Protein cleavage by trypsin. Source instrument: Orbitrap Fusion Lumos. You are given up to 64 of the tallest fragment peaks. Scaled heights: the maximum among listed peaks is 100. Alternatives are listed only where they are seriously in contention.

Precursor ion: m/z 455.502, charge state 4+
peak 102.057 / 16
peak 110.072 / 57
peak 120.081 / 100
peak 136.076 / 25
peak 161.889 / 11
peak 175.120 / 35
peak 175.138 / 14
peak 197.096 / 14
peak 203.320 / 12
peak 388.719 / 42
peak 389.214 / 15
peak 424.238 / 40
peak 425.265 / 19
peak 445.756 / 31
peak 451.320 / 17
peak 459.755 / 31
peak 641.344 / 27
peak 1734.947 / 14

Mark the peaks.
y1 (175.120) | y3 (425.265) | y5 (641.344) | b4^2 (388.719) | b5^2 (424.238) | b6^2 (459.755) | Imm-E (102.057) | Imm-H (110.072) | Imm-F (120.081)

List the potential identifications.
1) [TMTpro]-READAALFSELHR (prob. 99%)

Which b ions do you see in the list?
b4, b5 and b6.

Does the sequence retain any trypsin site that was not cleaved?
1 left uncut: after R1.